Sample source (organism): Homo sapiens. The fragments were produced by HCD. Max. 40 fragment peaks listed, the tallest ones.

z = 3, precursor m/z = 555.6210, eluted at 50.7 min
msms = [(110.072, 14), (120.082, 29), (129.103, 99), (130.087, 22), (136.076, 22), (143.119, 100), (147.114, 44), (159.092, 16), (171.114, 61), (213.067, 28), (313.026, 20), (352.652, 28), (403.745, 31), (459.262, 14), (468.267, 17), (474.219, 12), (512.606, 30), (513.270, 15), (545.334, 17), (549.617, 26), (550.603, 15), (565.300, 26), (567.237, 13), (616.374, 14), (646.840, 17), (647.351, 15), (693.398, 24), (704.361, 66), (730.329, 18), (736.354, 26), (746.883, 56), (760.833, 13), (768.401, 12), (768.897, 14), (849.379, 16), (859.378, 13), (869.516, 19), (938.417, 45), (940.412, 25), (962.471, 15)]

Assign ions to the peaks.
147.114 (y1+); 565.300 (y5+); 693.398 (y6+); 403.745 (y7++); 468.267 (y8++); 646.840 (y11++); 704.361 (y12++); 768.401 (y13++); 512.606 (y13+++); 730.329 (b6+); 859.378 (b7+); 129.103 (y1-H2O+); 130.087 (y1-NH3+); 459.262 (y8-H2O++); 549.617 (prec-H2O+++); 120.082 (imm(F)); 768.897 (y13++ 13C)

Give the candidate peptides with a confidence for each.
(+42.01)-SKDELDELKEAFAK
Est. probability: 99%
Competing matches: none